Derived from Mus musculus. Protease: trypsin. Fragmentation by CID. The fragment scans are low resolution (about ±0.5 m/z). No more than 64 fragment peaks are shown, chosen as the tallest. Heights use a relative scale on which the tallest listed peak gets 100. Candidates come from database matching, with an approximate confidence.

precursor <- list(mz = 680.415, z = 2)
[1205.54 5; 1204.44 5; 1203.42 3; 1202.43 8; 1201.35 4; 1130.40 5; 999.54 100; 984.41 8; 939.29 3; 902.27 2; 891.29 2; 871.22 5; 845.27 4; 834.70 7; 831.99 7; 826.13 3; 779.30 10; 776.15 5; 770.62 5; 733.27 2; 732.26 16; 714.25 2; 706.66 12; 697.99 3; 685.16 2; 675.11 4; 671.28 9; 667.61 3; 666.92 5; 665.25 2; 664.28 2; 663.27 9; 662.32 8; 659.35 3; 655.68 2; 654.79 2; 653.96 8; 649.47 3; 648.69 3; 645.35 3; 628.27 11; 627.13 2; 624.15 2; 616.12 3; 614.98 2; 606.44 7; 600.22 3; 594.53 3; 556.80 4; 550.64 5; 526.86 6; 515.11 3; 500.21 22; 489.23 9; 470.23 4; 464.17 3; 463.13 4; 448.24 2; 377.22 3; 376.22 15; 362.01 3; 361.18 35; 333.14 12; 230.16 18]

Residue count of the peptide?
8 residues long.

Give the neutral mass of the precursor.
1358.815 Da, from (m/z − 1.00728) × 2.

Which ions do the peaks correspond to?
333.14 -> a1, 361.18 -> b1, 362.01 -> b1 13C, 376.22 -> y1, 377.22 -> y1 13C, 489.23 -> y2, 500.21 -> y7²⁺, 515.11 -> b3, 628.27 -> b4, 671.28 -> parent-H2O²⁺, 732.26 -> y4, 733.27 -> y4 13C, 984.41 -> b7, 999.54 -> y7

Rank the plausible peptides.
(+229.16)-MPGIGWLK(+229.16)
Posterior probability: 0.99

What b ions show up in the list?
b1, b3, b4 and b7.